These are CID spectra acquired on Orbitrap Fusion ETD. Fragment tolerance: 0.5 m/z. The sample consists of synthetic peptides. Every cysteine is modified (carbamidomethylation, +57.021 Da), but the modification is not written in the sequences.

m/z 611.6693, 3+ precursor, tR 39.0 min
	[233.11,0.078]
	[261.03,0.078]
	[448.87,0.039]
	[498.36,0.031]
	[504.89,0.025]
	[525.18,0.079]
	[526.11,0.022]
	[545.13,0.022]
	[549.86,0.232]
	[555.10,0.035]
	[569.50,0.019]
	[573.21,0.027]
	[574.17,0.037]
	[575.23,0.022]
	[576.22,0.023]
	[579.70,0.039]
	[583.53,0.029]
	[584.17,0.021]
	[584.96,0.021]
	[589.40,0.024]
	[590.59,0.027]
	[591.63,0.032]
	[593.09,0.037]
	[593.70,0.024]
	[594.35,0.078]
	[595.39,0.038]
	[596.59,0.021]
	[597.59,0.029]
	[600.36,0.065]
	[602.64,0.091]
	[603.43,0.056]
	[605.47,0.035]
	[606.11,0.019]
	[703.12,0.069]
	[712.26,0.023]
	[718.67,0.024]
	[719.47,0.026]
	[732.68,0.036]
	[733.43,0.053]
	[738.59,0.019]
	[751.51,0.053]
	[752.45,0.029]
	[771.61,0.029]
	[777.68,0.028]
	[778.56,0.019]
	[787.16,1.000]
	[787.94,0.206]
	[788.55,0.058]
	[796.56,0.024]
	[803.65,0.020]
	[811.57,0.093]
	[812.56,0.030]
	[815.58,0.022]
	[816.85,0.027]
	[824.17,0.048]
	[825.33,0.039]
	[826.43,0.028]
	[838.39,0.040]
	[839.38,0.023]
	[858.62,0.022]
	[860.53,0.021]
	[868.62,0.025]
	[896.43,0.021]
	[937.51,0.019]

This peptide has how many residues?
18 amino acid residues.

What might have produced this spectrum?
  PYPAPEGIAVSPLSLHGK	0.99

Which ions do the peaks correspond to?
ion	m/z
y7	751.51
y8	838.39
y9	937.51
y16^2	787.16
b2	261.03
b7	712.26
b9	896.43
a2	233.11
y7 M+1	752.45
y8 M+1	839.38

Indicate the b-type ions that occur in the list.
b2, b7 and b9.

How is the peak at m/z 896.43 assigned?
Ion: b9. m/z: 896.43. Corresponds to the first 9 residues (PYPAPEGIA), charge 1+.

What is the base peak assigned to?
The ion observed at m/z 787.16 is y16^2. It represents the last 16 residues (PAPEGIAVSPLSLHGK), charge 2+.

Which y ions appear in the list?
y7, y8, y9 and y16.